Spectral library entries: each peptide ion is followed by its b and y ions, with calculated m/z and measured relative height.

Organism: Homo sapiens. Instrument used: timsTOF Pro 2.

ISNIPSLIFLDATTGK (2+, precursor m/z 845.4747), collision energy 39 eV
201.123 29 b2
305.182 15 y3
315.166 100 b3
406.230 17 y4
428.250 35 b4
477.267 14 y5
525.303 24 b5
592.294 17 y6
612.335 23 b6
705.378 19 y7
725.419 18 b7
838.503 6 b8
852.446 23 y8
965.530 64 y9
1078.614 24 y10
1165.646 8 y11
1262.699 71 y12
1375.783 15 y13
1489.826 10 y14

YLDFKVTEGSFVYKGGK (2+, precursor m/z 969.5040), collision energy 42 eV
389.251 14 y4
539.250 100 b4
651.382 38 y6
766.413 42 b6
867.461 15 b7
942.504 38 y9
1172.595 47 y11
1386.694 56 b12
1399.758 15 y13

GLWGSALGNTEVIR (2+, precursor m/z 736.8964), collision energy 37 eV
288.203 26 y2
387.271 26 y3
414.214 100 b4
501.246 35 b5
516.314 12 y4
572.283 24 b6
617.362 12 y5
685.367 12 b7
731.405 9 y6
742.388 33 b8
788.426 95 y7
901.510 49 y8
972.547 17 y9
1059.579 23 y10
1116.601 47 y11
1185.590 14 b12
1302.680 6 y12

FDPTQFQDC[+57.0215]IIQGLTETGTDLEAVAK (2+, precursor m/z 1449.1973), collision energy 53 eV
388.255 65 y4
517.298 100 y5
589.262 52 b5
630.382 36 y6
736.330 75 b6
745.409 37 y7
864.389 52 b7
903.478 48 y9
979.416 31 b8
1004.526 13 y10
1133.568 13 y11
1139.446 15 b9
1234.616 73 y12
1252.530 32 b10
1404.722 36 y14
1493.673 33 b12
1645.864 16 y16
1663.778 33 b14

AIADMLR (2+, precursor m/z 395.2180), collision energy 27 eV
288.203 15 y2
419.243 23 y3
534.270 31 y4
605.308 100 y5
718.392 9 y6

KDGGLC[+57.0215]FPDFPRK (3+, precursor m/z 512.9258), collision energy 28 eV
303.214 62 y2
316.147 49 b6++
358.172 29 b4
380.211 72 y6++
400.267 73 y3
471.256 73 b5
533.761 45 y8++
547.335 78 y4
631.287 29 b6
647.324 94 y11++
662.362 100 y5
695.832 61 b12++
759.415 50 y6
778.355 41 b7
906.483 76 y7
990.435 26 b9

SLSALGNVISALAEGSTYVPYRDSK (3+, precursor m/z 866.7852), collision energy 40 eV
201.123 43 b2
288.155 7 b3
349.172 39 y3
359.193 6 b4
383.198 21 y6++
472.277 32 b5
505.273 13 y4
529.298 32 b6
564.788 26 y9++
608.304 22 y10++
636.815 25 y11++
643.341 16 b7
668.336 15 y5
701.336 17 y12++
736.854 24 y13++
742.409 20 b8
765.389 100 y6
793.396 13 y14++
828.915 14 y15++
855.493 23 b9
864.457 36 y7
872.431 28 y16++
928.973 54 y17++
978.507 45 y18++
1027.521 26 y8
1035.529 19 y19++
1064.039 74 y20++
1120.582 39 y21++
1125.592 12 b22++
1128.568 6 y9
1156.100 28 y22++
1199.616 59 y23++
1215.600 23 y10
1256.158 15 y24++
1272.622 27 y11
1401.664 7 y12
1472.702 26 y13
1585.786 13 y14

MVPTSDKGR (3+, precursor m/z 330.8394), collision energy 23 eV
332.175 71 y6++
360.235 61 y3
475.262 100 y4
562.294 12 y5
663.342 40 y6
760.395 12 y7

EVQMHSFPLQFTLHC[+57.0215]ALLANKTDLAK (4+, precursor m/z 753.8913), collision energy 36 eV
218.150 43 y2
331.234 70 y3
395.227 94 y7++
430.745 95 y8++
478.718 87 b8++
535.260 33 b9++
547.309 100 y5
659.363 97 y12++
675.404 87 y6
712.308 24 b6
723.348 77 b12++
727.893 35 y13++
784.435 98 y14++
789.446 27 y7
834.959 28 y15++
859.377 51 b7
860.484 12 y8
908.493 23 y16++
928.435 34 b15++
972.522 53 y17++
1020.495 67 b17++
1069.514 26 b9
1077.037 57 b18++
1077.591 93 y19++
1086.652 15 y10
1317.719 30 y12

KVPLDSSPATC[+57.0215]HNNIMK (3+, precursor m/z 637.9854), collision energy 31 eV
278.153 100 y2
325.223 99 b3
458.710 11 y7++
498.772 68 b10++
509.234 43 y8++
553.334 22 b5
593.279 53 y10++
619.323 22 y5
636.795 47 y11++
680.311 31 y12++
727.398 28 b7
737.824 86 y13++
756.382 41 y6
761.359 47 b14++
794.366 81 y14++
817.901 65 b15++
842.893 64 y15++
895.488 62 b9
916.413 22 y7
1017.460 39 y8
1185.550 54 y10
1272.582 64 y11
1359.614 12 y12
1407.669 27 b13